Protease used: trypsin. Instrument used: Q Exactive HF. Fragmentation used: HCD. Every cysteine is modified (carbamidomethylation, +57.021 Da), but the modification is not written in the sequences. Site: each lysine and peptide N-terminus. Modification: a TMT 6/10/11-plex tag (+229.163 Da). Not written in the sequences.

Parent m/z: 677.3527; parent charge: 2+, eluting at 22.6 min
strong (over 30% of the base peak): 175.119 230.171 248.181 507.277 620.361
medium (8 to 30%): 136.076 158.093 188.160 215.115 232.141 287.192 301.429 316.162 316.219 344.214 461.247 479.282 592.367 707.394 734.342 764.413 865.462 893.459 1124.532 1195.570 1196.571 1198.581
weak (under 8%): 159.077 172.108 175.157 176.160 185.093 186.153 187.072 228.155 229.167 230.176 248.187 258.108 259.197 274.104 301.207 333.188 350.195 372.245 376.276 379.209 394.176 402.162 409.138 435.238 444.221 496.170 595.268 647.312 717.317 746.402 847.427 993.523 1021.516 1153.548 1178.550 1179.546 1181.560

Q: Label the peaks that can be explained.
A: 136.076 imm Y, 158.093 y1-NH3, 159.077 internal TG, 175.119 y1, 187.072 internal GE, 215.115 y2-NH3, 230.171 cleaved tag, 232.141 y2, 258.108 internal EQ, 259.197 a1, 274.104 internal SGE, 287.192 b1, 316.162 y3-NH3, 316.219 a2, 333.188 y3, 344.214 b2, 402.162 internal SGEQ, 444.221 y4-NH3, 461.247 y4, 479.282 a3, 507.277 b3, 592.367 a4, 620.361 b4, 647.312 y6, 707.394 b5, 717.317 y7-NH3, 734.342 y7, 746.402 b6-H2O, 764.413 b6, 847.427 y8, 865.462 a7, 893.459 b7, 993.523 a8, 1021.516 b8

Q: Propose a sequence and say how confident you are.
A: GGYISGEQTGR
Probability correct: 99%

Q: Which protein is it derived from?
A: Peroxisomal acyl-coenzyme A oxidase 3 (Acox3, Q9EPL9), residues 610 to 620.

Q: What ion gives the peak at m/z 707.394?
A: At m/z 707.394 the ion is b5, which denotes the first 5 residues (GGYIS), charge 1+.